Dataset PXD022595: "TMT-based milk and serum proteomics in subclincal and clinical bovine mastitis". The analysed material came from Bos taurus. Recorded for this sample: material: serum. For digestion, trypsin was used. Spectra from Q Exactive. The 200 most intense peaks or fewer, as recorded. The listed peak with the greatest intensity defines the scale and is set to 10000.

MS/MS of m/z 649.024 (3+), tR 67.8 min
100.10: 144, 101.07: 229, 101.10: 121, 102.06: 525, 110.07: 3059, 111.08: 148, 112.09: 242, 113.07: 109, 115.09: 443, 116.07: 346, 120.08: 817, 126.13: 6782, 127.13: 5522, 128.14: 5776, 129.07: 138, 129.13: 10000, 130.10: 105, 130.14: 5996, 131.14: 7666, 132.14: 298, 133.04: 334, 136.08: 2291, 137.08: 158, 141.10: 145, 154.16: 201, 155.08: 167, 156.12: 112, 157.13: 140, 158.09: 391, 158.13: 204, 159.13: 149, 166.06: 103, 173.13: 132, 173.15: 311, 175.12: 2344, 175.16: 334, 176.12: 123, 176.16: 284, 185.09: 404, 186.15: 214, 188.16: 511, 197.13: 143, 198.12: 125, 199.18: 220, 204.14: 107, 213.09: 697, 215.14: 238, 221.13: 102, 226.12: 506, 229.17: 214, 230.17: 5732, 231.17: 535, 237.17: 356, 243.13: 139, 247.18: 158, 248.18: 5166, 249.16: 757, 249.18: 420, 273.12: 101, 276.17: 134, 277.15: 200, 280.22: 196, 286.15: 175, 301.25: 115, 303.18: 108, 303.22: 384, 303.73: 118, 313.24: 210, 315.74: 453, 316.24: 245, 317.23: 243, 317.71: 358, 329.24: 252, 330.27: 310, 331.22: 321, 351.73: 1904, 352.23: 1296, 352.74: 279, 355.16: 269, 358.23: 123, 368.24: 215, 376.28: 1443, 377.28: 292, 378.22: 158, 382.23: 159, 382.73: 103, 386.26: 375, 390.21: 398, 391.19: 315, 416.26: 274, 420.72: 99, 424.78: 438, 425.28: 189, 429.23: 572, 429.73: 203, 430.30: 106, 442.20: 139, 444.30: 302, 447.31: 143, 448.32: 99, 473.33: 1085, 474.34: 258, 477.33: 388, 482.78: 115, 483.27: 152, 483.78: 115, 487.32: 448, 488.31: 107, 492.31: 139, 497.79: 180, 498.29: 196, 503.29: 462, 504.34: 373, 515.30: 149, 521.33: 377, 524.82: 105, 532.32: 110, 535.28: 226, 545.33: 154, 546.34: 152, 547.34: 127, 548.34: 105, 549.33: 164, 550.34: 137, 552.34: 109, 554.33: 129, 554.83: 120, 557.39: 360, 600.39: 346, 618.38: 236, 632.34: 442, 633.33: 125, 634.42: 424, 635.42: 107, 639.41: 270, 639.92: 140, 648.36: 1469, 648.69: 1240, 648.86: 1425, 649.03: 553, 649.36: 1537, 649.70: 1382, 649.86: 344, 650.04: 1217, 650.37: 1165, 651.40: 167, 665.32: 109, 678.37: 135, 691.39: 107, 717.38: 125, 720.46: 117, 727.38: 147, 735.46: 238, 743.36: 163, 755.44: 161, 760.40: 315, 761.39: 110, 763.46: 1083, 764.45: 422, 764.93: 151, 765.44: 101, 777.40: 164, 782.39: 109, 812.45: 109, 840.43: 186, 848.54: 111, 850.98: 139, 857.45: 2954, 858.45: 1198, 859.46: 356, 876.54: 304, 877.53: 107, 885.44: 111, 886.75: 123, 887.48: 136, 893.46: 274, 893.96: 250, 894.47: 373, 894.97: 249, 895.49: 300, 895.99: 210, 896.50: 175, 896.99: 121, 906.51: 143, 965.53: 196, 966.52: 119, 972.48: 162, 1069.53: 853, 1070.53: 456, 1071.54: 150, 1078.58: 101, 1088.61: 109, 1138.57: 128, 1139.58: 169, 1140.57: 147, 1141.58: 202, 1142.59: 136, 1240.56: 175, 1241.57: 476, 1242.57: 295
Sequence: LYK(tmt)ELPDPQESIQR (confidence 99%)
Chemical formula: C84[13C]4H142N21[15N]O27
Backbone bonds with an ion: 12 of 13
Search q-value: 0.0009
Protein: Serotransferrin (TF, Q29443)
Residues whose order the peaks leave open: L1-Y2
Peaks accounted for: 101.07: Q immonium, 102.06: E immonium, 112.09: R-NH3 immonium, 126.13: tag reporter, 127.13: tag reporter, 128.14: tag reporter, 129.13: tag reporter, 130.14: tag reporter, 131.14: tag reporter, 132.14: tag reporter isotope, 136.08: Y immonium, 137.08: Y immonium isotope, 158.09: y1-NH3, 175.12: y1, 176.12: y1 isotope, 230.17: tag ion, 231.17: tag ion isotope, 249.16: a2, 277.15: b2, 286.15: y2-NH3, 303.18: y2, 317.71: b3²⁺, 355.16: int. PQE, 382.23: b4²⁺, 382.73: b4²⁺ isotope, 416.26: y3, 420.72: y7-NH3²⁺, 429.23: y7²⁺, 429.73: y7²⁺ isotope, 442.20: int. PQES, 503.29: y4, 535.28: y9²⁺, 600.39: int. K(tmt)EL, 632.34: y5, 634.42: b3, 649.03: precursor³⁺, 650.37: int. YK(tmt)E, 735.46: a4, 760.40: y6, 763.46: b4, 840.43: y7-NH3, 857.45: y7, 858.45: y7 isotope, 859.46: y7 2nd isotope, 876.54: b5, 972.48: y8, 1069.53: y9, 1070.53: y9 isotope, 1071.54: y9 2nd isotope, 1088.61: b7